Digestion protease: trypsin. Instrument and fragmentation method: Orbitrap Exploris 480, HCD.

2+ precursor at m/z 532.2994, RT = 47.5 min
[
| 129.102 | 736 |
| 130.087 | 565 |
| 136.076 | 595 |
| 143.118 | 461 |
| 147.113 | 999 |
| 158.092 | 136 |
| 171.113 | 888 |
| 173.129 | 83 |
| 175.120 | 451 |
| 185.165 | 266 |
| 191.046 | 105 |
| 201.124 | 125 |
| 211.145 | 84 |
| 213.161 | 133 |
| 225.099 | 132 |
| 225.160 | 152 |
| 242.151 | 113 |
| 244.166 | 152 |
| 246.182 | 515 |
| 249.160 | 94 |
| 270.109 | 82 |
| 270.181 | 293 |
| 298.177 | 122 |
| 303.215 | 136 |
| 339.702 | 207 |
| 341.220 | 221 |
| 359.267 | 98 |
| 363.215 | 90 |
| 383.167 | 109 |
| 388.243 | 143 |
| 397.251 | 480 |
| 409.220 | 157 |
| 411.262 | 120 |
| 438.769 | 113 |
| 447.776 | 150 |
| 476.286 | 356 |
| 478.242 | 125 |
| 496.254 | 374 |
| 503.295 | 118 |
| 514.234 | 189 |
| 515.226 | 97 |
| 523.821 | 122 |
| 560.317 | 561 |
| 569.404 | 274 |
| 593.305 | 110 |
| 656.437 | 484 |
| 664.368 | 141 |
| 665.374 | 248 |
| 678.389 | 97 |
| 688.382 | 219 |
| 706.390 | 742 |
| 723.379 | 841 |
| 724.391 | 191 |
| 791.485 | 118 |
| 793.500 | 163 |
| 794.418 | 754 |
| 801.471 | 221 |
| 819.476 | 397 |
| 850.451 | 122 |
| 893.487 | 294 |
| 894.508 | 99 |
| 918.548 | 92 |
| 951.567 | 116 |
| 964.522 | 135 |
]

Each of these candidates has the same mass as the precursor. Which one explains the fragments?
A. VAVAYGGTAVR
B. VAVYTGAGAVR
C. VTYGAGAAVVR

Answer: A
Matched b and y fragment ions: 10 for A, 6 for B and 3 for C.

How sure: high, 99%
Peak identities:
immonium Y: 136.076
a2: 143.118
y1-17: 158.092
b2: 171.113
y1: 175.120
int AVA: 242.151
b3: 270.181
b4: 341.220
y5: 503.295
y6: 560.317
y7: 723.379
y8: 794.418
y9: 893.487
y10: 964.522
Likely also present: IGTHSPLIVK/2 at m/z 532.83, with y1 147.113, y2 246.182, y3 359.267, b4 409.220, b5 496.254, y5 569.404, b6 593.305, y6 656.437, b7 706.390, y7 793.500, b8 819.476, b9 918.548, y9 951.567